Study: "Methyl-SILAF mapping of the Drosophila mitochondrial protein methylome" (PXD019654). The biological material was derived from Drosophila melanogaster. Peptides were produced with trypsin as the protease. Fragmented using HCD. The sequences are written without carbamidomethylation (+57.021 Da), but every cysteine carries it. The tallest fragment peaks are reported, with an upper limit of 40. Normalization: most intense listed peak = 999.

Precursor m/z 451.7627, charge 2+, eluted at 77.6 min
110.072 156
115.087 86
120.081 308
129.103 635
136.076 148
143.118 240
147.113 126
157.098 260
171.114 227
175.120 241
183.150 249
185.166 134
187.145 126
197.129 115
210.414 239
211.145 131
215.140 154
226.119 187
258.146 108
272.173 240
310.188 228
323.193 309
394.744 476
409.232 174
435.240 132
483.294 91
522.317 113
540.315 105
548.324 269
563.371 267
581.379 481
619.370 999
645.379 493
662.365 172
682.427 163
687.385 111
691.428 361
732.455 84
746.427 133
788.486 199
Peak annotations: y1 at 175.120 | y3 at 435.240 | y4 at 548.324 | y5 at 645.379 | y5^2 at 323.193 | y6 at 746.427 | b2 at 157.098 | b3 at 258.146 | y5-CH4SO at 581.379 | y6-CH4SO at 682.427 | a2 at 129.103
ID: GVTPIM(+15.99)LR (confident)
Monoisotopic mass: 901.5055 Da
Mass error: +5.9 ppm
Intensity explained: 34%
Protein: Congested-like trachea protein (colt, Q9VQG4)
Taxon: Drosophila melanogaster
Order not shown by the fragments: G1-V2, M6-L7